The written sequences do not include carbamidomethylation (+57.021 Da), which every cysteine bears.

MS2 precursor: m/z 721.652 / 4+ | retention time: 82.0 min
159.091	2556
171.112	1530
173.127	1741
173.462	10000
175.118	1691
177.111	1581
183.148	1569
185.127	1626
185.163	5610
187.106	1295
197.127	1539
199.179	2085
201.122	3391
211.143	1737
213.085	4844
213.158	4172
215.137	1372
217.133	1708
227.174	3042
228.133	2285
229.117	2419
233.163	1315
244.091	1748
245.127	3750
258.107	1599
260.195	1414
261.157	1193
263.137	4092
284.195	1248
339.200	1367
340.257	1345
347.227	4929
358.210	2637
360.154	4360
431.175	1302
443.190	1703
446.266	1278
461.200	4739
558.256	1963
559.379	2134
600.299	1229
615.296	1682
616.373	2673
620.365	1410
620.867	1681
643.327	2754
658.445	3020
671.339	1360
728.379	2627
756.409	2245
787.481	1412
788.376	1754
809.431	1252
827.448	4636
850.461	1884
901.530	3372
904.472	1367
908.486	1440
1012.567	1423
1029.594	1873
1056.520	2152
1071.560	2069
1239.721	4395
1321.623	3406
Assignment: VLVDTDIAPFIPDFTPLQNEVLVSLK (confidence 0.99)
Modified residues: none
Chemical formula: C135H215N29O40
Calculated monoisotopic mass: 2882.5681 Da
Cleavages seen: 14 of 25
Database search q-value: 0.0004
Residues whose order the peaks leave open: V1-L2, V3-D6, P9-F10, P12-T15, P16-L17, L22-V23, L25-K26
Peak annotations:
- a2, 185.163
- b2, 213.158
- y4-NH3 2+, 215.137
- y2, 260.195
- internal PLQ, 339.200
- y3, 347.227
- internal PFI, 358.210
- internal PDF, 360.154
- internal VDTD, 431.175
- internal PDFT, 461.200
- internal PDFTP, 558.256
- y5, 559.379
- y11 2+, 620.365
- y11 2+ isotope, 620.867
- b6, 643.327
- y6, 658.445
- internal PDFTPL, 671.339
- b7, 756.409
- y7, 787.481
- b8-H2O, 809.431
- b8, 827.448
- y15 2+, 850.461
- y8, 901.530
- y9-NH3, 1012.567
- y9, 1029.594
- b10, 1071.560
- y11, 1239.721

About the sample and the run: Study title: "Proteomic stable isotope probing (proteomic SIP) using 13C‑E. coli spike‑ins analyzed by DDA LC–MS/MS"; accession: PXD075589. Experimental condition: organism: mouse gut microbiome with Escherichia coli spike-in; material: feces peptides spiked with E. coli peptides; treatment: 13C-labeled E. coli peptide spike-in; dose: 50 atom% 13C. Protease: trypsin. Acquisition details: instrument Orbitrap Fusion, fragmentation HCD.